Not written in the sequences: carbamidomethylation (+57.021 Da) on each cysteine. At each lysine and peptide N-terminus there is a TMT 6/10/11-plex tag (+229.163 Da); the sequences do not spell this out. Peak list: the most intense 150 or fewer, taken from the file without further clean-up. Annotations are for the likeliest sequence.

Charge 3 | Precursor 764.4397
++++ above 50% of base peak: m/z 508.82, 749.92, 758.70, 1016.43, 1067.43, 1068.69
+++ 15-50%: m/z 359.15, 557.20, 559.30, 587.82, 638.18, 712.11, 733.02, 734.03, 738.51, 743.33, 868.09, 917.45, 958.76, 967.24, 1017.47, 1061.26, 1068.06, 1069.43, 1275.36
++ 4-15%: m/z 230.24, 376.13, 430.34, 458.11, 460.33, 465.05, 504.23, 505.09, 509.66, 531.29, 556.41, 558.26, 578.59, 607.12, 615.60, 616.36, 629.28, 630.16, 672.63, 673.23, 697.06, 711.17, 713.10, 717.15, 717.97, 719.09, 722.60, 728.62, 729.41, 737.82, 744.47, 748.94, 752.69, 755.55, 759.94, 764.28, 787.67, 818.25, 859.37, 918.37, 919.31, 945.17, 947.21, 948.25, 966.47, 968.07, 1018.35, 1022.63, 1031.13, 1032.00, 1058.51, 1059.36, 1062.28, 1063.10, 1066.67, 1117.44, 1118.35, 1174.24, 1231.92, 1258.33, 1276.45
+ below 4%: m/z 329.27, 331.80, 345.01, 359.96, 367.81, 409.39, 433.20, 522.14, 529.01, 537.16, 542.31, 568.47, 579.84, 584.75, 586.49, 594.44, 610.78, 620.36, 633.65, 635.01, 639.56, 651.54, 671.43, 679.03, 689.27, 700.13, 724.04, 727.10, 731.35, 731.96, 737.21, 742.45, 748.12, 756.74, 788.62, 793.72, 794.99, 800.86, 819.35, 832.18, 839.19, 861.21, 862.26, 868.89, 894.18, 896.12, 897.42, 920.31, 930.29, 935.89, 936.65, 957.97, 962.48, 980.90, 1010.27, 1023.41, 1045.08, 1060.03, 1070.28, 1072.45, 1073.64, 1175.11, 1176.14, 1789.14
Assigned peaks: 376.13 [y1] | 458.11 [b2] | 508.82 [y4++] | 557.20 [b3] | 558.26 [b3 iso1] | 559.30 [y5++] | 587.82 [b8++] | 616.36 [y6++] | 638.18 [b9++] | 672.63 [y7++] | 717.15 [b4] | 717.97 [b4 iso1] | 737.82 [y8++] | 758.70 [prec-H2O+++] | 818.25 [b5] | 819.35 [b5 iso1] | 868.09 [y10++] | 917.45 [y11++] | 947.21 [b6] | 967.24 [y12++] | 1016.43 [y4] | 1017.47 [y4 iso1] | 1061.26 [b7] | 1062.28 [b7 iso1] | 1117.44 [y5] | 1118.35 [y5 iso1] | 1275.36 [b9] | 1276.45 [b9 iso1]
Peptide matches:
#1 EVVCTENLTPWKK (0.99)
Molecular formula: C95[13C]12H174N21[15N]3O28S
Calculated mass: 2290.2964 Da
Mass error: +0.4 ppm
Intensity explained: 43%
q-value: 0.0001
Source protein: GPI-anchor transamidase component PIGT (Pigt, Q8BXQ2)
Precursor neutral mass: 2290.297 Da

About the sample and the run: The sample under study is from Mus musculus. Enzymatic digestion was performed using trypsin. Fragmentation type: CID. Expect fragment mass errors of up to 0.5 m/z.